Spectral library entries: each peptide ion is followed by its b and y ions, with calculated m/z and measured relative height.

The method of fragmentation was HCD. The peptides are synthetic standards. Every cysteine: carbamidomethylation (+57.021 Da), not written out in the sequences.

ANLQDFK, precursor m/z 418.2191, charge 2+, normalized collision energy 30
147.113 999 y1
186.087 547 b2
294.181 607 y2
299.171 189 b3
409.208 701 y3
537.267 323 y4
650.351 767 y5
764.394 199 y6

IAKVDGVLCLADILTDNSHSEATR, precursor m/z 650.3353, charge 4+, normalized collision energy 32
175.119 135 y1
185.128 120 b2
276.167 72 y2
313.223 35 b3
342.208 78 b7^2
347.204 132 y3
350.672 38 y6^2
394.188 34 y7^2
398.750 41 b8^2
412.292 60 b4
451.210 137 y8^2
476.246 101 y4
478.765 145 b9^2
508.723 207 y9^2
527.319 90 b5
535.307 28 b10^2
559.247 808 y10^2
563.278 321 y5
584.340 83 b6
601.616 32 y16^3
615.789 999 y11^2
628.339 90 b12^2
672.331 358 y12^2
672.334 358 y18^3
683.409 558 b7
700.337 223 y6
729.845 588 y13^2
765.363 644 y14^2
787.369 186 y7
796.493 328 b8
821.905 202 y15^2
901.412 197 y8
901.921 102 y16^2
956.523 261 b9
1016.439 224 y9
1069.607 36 b10
1117.487 460 y10
1230.571 193 y11
1255.672 82 b12
1343.655 25 y12

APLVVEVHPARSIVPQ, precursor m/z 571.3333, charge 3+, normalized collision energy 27
147.076 58 y1
169.097 323 b2
244.129 999 y2
282.181 179 b3
343.198 49 y3
381.250 106 b4
423.248 43 b8^2
434.256 67 y8^2
480.318 22 b5
502.785 65 y9^2
543.314 3 y5
552.320 78 y10^2
585.343 9 b11^2
609.361 35 b6
616.841 64 y11^2
628.859 37 b12^2
666.375 418 y12^2
685.401 90 b13^2
699.415 172 y6
708.429 34 b7
715.909 508 y13^2
734.935 215 b14^2
770.452 13 y7
772.451 511 y14^2
820.978 76 y15^2
845.488 28 b8
867.505 288 y8
1004.564 50 y9
1103.632 12 y10
1232.675 9 y11
1331.743 3 y12

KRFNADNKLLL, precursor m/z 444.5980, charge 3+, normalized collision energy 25
132.102 545 y1
245.186 298 y2
273.661 23 b4^2
285.203 10 b2
300.708 11 y5^2
309.180 42 b5^2
358.270 10 y3
366.693 219 b6^2
393.740 11 y7^2
423.714 25 b7^2
432.272 14 b3
486.365 44 y4
487.762 403 b8^2
544.304 999 b9^2
546.315 39 b4
600.408 145 y5
600.846 855 b10^2
602.346 76 y10^2
617.352 31 b5
732.379 52 b6
786.472 34 y7
846.422 62 b7
974.517 21 b8

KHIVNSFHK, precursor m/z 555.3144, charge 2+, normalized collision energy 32
147.113 386 y1
266.161 326 b2
284.172 226 y2
379.245 105 b3
431.240 67 y3
478.314 37 b4
482.262 195 b8^2
491.267 999 y8^2
518.272 28 y4
632.315 140 y5
731.383 438 y6
826.457 152 b7
844.468 605 y7
963.516 68 b8
981.526 204 y8

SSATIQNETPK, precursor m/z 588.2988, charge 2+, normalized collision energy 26
147.113 39 y1
175.071 203 b2
244.166 399 y2
246.108 99 b3
345.213 208 y3
347.156 325 b4
358.682 16 y6^2
415.224 95 y7^2
460.240 89 b5
465.748 123 y8^2
474.256 52 y4
501.267 245 y9^2
544.783 51 y10^2
588.299 670 y5
702.342 13 b7
716.357 999 y6
829.441 624 y7
831.384 39 b8
930.489 613 y8
932.432 55 b9
1001.526 300 y9
1088.558 11 y10

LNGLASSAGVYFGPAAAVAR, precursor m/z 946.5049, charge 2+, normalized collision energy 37
175.119 274 y1
228.134 315 b2
246.156 107 y2
285.156 879 b3
345.224 55 y3
398.240 25 b4
416.262 115 y4
487.299 63 y5
655.389 233 y7
712.410 603 y8
859.478 510 y9
1022.542 999 y10
1121.610 236 y11
1178.632 914 y12
1249.669 524 y13
1336.701 473 y14
1405.711 42 b15
1423.733 685 y15
1476.748 28 b16
1494.770 510 y16
1664.875 26 y18

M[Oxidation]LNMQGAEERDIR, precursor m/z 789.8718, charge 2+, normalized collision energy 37
175.119 223 y1
261.127 78 b2
288.203 999 y2
375.170 50 b3
559.331 27 y4
688.374 35 y5
716.354 34 y12^2
945.475 31 y8
1073.533 32 y9

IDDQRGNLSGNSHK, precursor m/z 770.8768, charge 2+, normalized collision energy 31
147.113 115 y1
284.172 173 y2
371.204 106 y3
542.268 38 y5
599.308 999 y11^2
628.305 38 b5
629.295 175 b12^2
629.300 175 y6
656.821 619 y12^2
697.824 331 b13^2
714.335 52 y13^2
742.384 39 y7
799.369 47 b7
912.453 115 b8
913.449 131 y9
999.485 117 b9
1170.550 173 b11
1257.582 236 b12

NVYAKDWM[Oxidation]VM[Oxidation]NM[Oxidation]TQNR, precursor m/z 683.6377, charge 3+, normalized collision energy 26
175.119 10 y1
214.119 282 b2
289.162 20 y2
377.182 51 b3
390.177 12 y6^2
417.220 43 y3
463.695 41 y7^2
512.732 21 b8^2
513.229 46 y8^2
518.268 91 y4
562.266 12 b9^2
586.746 19 y9^2
665.304 94 y5
779.346 148 y6
801.347 88 y12^2
836.866 233 y13^2
918.397 999 y14^2
926.382 102 y7
1024.456 41 b8
1025.450 84 y8
1358.565 17 y10

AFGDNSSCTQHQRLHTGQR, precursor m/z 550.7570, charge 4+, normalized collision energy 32
175.119 123 y1
219.113 165 b2
498.278 212 y8^2
536.931 133 y13^3
565.941 254 y14^3
566.808 214 y9^2
603.956 296 y15^3
630.837 225 y10^2
642.298 227 y16^3
661.305 999 y17^3
681.361 285 y11^2
710.328 98 y18^3
761.376 483 y12^2
804.892 769 y13^2
848.408 590 y14^2
905.430 216 y15^2

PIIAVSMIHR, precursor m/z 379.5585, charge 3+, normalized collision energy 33
156.593 100 y2^2
175.119 544 y1
211.144 532 b2
213.135 101 y3^2
278.655 46 y4^2
312.178 732 y2
322.171 142 y5^2
324.228 308 b3
371.705 121 y6^2
395.265 458 b4
407.224 84 y7^2
425.262 753 y3
463.766 51 y8^2
494.334 114 b5
556.302 475 y4
581.366 89 b6
643.334 999 y5
742.403 437 y6
813.440 581 y7
926.524 41 y8

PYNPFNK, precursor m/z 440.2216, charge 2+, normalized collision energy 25
147.113 114 y1
261.123 469 b2
261.156 208 y2
375.166 487 b3
391.695 4 y6^2
408.224 74 y3
472.219 69 b4
505.277 701 y4
619.320 999 y5
733.330 45 b6
782.383 764 y6

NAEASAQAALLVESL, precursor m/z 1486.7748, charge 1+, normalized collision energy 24
672.295 68 b7
673.413 47 y6
743.332 243 b8
744.450 45 y7
814.369 422 b9
815.487 39 y8
927.453 735 b10
943.546 54 y9
1040.537 988 b11
1139.605 999 b12
1268.648 538 b13
1355.680 463 b14